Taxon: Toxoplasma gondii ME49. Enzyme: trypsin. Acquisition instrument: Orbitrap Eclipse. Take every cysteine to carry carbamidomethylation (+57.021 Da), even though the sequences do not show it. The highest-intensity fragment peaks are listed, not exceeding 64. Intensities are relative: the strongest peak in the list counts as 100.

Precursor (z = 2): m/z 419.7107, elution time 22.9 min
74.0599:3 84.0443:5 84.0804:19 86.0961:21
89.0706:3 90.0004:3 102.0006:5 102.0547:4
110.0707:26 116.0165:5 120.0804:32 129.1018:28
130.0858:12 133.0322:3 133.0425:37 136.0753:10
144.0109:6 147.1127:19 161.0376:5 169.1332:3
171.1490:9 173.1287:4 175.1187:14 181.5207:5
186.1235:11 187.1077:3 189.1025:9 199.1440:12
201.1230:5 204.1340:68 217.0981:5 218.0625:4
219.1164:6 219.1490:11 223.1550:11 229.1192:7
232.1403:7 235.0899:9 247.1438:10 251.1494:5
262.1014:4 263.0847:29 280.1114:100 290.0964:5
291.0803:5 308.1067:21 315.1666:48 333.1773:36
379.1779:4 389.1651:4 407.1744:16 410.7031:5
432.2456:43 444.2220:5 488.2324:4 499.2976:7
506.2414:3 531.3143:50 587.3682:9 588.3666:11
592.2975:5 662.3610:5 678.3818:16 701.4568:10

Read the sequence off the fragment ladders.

The precursor has m/z 419.7107 and charge 2+, which gives a neutral mass of 837.407 Da.

y-ion ladder, read starting at the C-terminus, from H2O plus a proton (19.018):
y1 147.1127: +128.0949 = K
y2 204.1340: +57.0213 = G
y3 333.1773: +129.0433 = E
y4 432.2456: +99.0683 = V
y5 531.3143: +99.0687 = V
y6 678.3818: +147.0675 = F
End of the y ladder to MH+: 160.03 = C(+57.02)

Series: b; read from: N-terminus; start: a proton (1.007):
b2 308.1067: +307.0994 = possibly C(+57.02) + F
b3 407.1744: +99.0677 = V
b4 506.2414: +99.0670 = V
Last b -> MH+ - H2O (whole peptide): 314.16 = possibly K + W

Record: peptide CFVVEGK, matched; mass 837.405 Da, calculated.

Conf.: high, 99%
Identified fragments:
84.04	E-H2O immonium
84.08	K-NH3 immonium
102.05	E immonium
120.08	F immonium
129.10	y1-H2O
130.09	y1-NH3
133.04	a1
147.11	y1
171.15	internal-VV-CO
186.12	y2-H2O
187.11	y2-NH3
199.14	internal-VV
201.12	internal-VE-CO
204.13	y2
219.15	internal-FV-CO
229.12	internal-VE
247.14	internal-FV
280.11	a2
290.10	b2-H2O
308.11	b2
315.17	y3-H2O
333.18	y3
379.18	a3
389.17	b3-H2O
407.17	b3
410.70	prec-H2O^2
432.25	y4
488.23	b4-H2O
506.24	b4
531.31	y5
678.38	y6